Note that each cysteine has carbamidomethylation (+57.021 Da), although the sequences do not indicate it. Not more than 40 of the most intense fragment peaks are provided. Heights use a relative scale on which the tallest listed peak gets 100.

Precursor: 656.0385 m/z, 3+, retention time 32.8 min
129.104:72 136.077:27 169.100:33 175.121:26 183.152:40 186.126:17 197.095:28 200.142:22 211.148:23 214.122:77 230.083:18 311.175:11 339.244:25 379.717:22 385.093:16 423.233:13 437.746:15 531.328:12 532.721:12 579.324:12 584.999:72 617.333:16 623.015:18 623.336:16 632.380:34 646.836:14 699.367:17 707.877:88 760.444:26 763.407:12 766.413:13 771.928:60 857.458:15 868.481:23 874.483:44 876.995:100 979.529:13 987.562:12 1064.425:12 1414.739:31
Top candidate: VNPIKPSNELNQTEVKR
P(correct): 99%
Formula: C84H144N26O28
Monoisotopic mass: 1965.0643 Da
Mass error: +14.9 ppm
Bond coverage: 11 of 16
From protein: Formamidopyrimidine-DNA glycosylase (mutM, A0A1D2JZZ8)
Protein positions: 185-201
Species: Brochothrix thermosphacta
Residues whose order the peaks leave open: P6-E9, E14-K16
Fragment annotation: 175.121 is y1, 183.152 is internal-PI-CO, 186.126 is a2, 197.095 is b2-NH3, 211.148 is internal-PI, 214.122 is b2, 311.175 is b3, 339.244 is internal-PIK, 437.746 is y7 2+, 531.328 is y4, 584.999 is y15 3+, 623.015 is y16 3+, 632.380 is y5, 699.367 is y12-NH3 2+, 707.877 is y12 2+, 760.444 is y6, 763.407 is y13-NH3 2+, 771.928 is y13 2+, 857.458 is y7-NH3, 868.481 is y15-NH3 2+, 874.483 is y7, 876.995 is y15 2+, 979.529 is b9, 987.562 is y8, 1414.739 is y12

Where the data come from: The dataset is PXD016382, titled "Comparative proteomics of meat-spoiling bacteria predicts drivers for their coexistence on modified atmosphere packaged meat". The sample: material: bacterial cells; medium: meat simulation medium; time: exponential growth phase. Proteolysis was carried out with trypsin. Acquired on Q Exactive HF-X with HCD.